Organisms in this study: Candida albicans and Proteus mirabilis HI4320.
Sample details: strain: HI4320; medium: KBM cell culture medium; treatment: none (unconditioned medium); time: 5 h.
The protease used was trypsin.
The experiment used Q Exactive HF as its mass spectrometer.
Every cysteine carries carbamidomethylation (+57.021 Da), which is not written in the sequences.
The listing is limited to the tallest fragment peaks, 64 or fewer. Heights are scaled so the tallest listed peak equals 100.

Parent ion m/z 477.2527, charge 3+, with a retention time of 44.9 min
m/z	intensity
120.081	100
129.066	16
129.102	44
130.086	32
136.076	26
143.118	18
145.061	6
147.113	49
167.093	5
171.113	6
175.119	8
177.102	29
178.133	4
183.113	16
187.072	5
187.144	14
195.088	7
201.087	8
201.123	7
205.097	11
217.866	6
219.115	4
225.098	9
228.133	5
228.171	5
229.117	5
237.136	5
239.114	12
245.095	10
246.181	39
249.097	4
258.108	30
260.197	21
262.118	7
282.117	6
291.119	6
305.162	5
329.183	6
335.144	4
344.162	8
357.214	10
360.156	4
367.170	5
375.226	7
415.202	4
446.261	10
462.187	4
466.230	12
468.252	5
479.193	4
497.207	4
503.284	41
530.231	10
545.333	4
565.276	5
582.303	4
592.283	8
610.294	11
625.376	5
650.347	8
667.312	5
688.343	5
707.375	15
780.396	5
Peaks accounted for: 120.081 is imm(F) | 129.066 is int. GA | 129.102 is y1-H2O | 130.086 is y1-NH3 | 143.118 is int. GI-CO | 145.061 is int. SG | 147.113 is y1 | 171.113 is int. GI | 177.102 is int. GF-CO | 201.087 is int. AE | 201.123 is int. EV-CO | 205.097 is int. GF | 225.098 is int. HS | 228.133 is b2 | 228.171 is y2-H2O | 229.117 is int. EV | 239.114 is int. TH | 246.181 is y2 | 258.108 is int. GAE | 262.118 is int. GFG | 282.117 is int. HSG | 329.183 is b3 | 357.214 is y3-H2O | 375.226 is y3 | 446.261 is y4 | 503.284 is y5 | 582.303 is a6 | 592.283 is b6-H2O | 610.294 is b6 | 650.347 is y6 | 707.375 is y7 | 780.396 is b8
Peptide call: LNTHSGIGFGAEVK 99%
Modified residues: none | Molecular formula: C63H100N18O20 | Calculated monoisotopic mass: 1428.7361 Da | Error: +0.1 ppm | Bond coverage: 10 of 13 | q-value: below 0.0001 | Protein's organism: Proteus mirabilis | Observed mass: 1428.736 Da | Order taken from the database: L1-N2, H4-G6